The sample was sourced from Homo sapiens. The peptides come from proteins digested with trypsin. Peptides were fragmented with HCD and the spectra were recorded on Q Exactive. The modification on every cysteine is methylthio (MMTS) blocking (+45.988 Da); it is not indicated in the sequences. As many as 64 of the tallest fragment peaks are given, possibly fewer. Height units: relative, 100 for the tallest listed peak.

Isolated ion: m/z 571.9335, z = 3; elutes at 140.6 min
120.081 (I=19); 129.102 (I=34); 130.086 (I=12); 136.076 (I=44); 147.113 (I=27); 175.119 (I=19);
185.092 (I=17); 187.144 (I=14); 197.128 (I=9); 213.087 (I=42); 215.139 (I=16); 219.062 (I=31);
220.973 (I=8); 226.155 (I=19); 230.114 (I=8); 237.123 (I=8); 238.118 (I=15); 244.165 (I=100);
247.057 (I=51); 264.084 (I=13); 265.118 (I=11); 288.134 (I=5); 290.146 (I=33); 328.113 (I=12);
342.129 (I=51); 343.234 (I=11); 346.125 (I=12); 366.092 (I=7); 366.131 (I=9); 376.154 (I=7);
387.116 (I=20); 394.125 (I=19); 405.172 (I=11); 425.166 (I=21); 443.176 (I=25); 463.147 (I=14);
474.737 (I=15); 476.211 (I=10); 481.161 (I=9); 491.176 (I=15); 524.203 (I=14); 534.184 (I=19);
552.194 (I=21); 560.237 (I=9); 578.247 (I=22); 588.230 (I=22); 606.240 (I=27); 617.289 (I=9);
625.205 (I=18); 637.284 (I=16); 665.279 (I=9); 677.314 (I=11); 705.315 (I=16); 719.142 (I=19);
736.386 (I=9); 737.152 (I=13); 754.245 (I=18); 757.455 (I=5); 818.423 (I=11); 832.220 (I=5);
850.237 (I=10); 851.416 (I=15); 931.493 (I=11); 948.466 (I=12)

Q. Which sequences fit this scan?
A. PCFSALTPDETYVPK, 99%

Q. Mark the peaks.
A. 120.081 Imm-F, 129.102 y1-H2O+, 130.086 y1-NH3+, 136.076 Imm-Y, 147.113 y1+, 219.062 a2+, 226.155 y2-H2O+, 244.165 y2+, 247.057 b2+, 328.113 int DET-H2O, 342.129 int PDE, 343.234 y3+, 346.125 int DET, 366.131 a3+, 394.125 b3+, 443.176 int TPDE, 463.147 b4-H2O+, 474.737 y8++, 481.161 b4+, 524.203 a5+, 534.184 b5-H2O+, 552.194 b5+, 606.240 int PDETY, 637.284 a6+, 665.279 b6+, 736.386 y6+, 851.416 y7+, 948.466 y8+

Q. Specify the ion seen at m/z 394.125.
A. The annotation at m/z 394.125 is b3+, which stands for the first 3 residues (PCF), charge 1+.

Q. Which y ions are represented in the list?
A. y1, y2, y3, y6, y7 and y8.

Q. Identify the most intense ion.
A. The ion observed at m/z 244.165 is y2+. It represents the last 2 residues (PK), charge 1+.